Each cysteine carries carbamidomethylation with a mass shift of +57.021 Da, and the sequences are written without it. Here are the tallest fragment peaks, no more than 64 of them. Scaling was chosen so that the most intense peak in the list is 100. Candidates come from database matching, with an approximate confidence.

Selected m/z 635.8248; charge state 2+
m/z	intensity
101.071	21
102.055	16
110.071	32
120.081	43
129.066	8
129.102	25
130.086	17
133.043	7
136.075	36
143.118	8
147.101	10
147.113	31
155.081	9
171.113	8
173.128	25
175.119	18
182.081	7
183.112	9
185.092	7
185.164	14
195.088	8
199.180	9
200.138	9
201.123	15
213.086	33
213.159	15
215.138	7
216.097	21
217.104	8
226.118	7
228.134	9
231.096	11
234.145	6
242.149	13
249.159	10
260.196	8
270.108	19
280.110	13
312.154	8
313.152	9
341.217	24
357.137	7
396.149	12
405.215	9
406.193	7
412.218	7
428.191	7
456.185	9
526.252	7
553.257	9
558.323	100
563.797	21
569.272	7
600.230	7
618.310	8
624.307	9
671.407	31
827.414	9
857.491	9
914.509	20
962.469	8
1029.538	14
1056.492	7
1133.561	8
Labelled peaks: 147.113 y1 +K | 558.323 y5 | 671.407 y6 +I | 857.491 y7 +W | 914.509 y8 +G | 1029.538 y9 +D | 563.797 y10++ +P | 357.137 b4 | 129.102 y1-H2O | 130.086 y1-NH3 | 396.149 b5-H2O | 270.108 int(GPD) | 313.152 int(PNT) | 412.218 int(PNTV) | 456.185 int(PDGW) | 569.272 int(PDGWI)
ID: SGPDGWIPNTVK (very high, 99%)
Elemental formula: C57H87N15O18
Calculated mass: 1269.6354 Da
Error: -0.2 ppm
Share of listed intensity explained: 36%
Cleavages seen: 7 of 11
Protein's organism: Arabidopsis thaliana
Precursor neutral mass: 1269.635 Da
Order not fixed by the main ion series: S1-G2, P8-V11

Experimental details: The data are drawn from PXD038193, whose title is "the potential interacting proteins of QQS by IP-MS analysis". Sample from Arabidopsis thaliana. Experimental condition: material: anthers; time: flower stage 12-15; genotype: QQS overexpression (35S:QQS-GFP); extract: anti-GFP immunoprecipitation. Proteins were proteolysed with trypsin. The peptide ions were fragmented by HCD; the mass spectrometer was LTQ.